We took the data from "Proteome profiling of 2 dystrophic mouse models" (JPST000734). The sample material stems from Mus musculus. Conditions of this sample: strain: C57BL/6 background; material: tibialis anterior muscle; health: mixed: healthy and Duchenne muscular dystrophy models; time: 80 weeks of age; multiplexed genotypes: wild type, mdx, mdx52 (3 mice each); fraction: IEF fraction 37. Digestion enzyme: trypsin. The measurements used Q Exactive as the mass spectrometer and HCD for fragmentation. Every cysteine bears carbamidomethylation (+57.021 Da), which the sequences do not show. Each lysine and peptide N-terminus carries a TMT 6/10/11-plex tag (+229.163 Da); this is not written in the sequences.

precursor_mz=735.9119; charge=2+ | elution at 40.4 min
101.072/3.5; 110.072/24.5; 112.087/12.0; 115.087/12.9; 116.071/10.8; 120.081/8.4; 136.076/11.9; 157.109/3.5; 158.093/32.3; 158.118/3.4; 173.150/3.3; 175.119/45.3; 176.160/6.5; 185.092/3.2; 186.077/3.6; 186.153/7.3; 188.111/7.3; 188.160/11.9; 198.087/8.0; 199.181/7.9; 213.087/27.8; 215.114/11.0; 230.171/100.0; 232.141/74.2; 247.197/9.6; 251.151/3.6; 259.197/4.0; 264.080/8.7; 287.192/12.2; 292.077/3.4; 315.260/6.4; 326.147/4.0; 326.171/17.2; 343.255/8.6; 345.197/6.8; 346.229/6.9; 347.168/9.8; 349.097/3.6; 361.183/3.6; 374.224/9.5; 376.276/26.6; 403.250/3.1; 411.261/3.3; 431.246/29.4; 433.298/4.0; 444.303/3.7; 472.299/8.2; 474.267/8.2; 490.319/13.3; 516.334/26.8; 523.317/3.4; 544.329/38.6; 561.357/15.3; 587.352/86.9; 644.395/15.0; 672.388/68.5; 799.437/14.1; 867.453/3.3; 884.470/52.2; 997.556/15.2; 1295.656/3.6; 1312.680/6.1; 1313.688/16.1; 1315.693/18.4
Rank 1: GSGLQPDLIEGR (confidence 0.99)
PTMs: only the fixed ones | Theoretical neutral mass: 1469.8041 Da | Matched intensity: 70% | Cleavages seen: 10 of 11 | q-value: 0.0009 | Precursor neutral mass: 1469.809 Da
Peak labels:
101.072/3.5 "immonium Q"; 110.072/24.5 "unknown"; 112.087/12.0 "immonium R-NH3"; 115.087/12.9 "unknown"; 116.071/10.8 "unknown"; 120.081/8.4 "unknown"; 136.076/11.9 "unknown"; 157.109/3.5 "y1-H2O"; 158.093/32.3 "y1-NH3"; 158.118/3.4 "unknown"; 173.150/3.3 "unknown"; 175.119/45.3 "y1"; 176.160/6.5 "unknown"; 185.092/3.2 "PD-CO internal"; 186.077/3.6 "unknown"; 186.153/7.3 "unknown"; 188.111/7.3 "unknown"; 188.160/11.9 "unknown"; 198.087/8.0 "unknown"; 199.181/7.9 "unknown"; 213.087/27.8 "PD internal"; 215.114/11.0 "y2-NH3"; 230.171/100.0 "tag ion"; 232.141/74.2 "y2"; 247.197/9.6 "unknown"; 251.151/3.6 "unknown"; 259.197/4.0 "a1"; 264.080/8.7 "unknown"; 287.192/12.2 "b1"; 292.077/3.4 "unknown"; 315.260/6.4 "unknown"; 326.147/4.0 "unknown"; 326.171/17.2 "PDL internal"; 343.255/8.6 "unknown"; 345.197/6.8 "unknown"; 346.229/6.9 "a2"; 347.168/9.8 "unknown"; 349.097/3.6 "unknown"; 361.183/3.6 "y3"; 374.224/9.5 "b2"; 376.276/26.6 "unknown"; 403.250/3.1 "a3"; 411.261/3.3 "unknown"; 431.246/29.4 "b3"; 433.298/4.0 "unknown"; 444.303/3.7 "unknown"; 472.299/8.2 "unknown"; 474.267/8.2 "y4"; 490.319/13.3 "unknown"; 516.334/26.8 "a4"; 523.317/3.4 "unknown"; 544.329/38.6 "b4"; 561.357/15.3 "unknown"; 587.352/86.9 "y5"; 644.395/15.0 "a5"; 672.388/68.5 "b5"; 799.437/14.1 "y7"; 867.453/3.3 "unknown"; 884.470/52.2 "b7"; 997.556/15.2 "b8"; 1295.656/3.6 "unknown"; 1312.680/6.1 "unknown"; 1313.688/16.1 "unknown"; 1315.693/18.4 "unknown"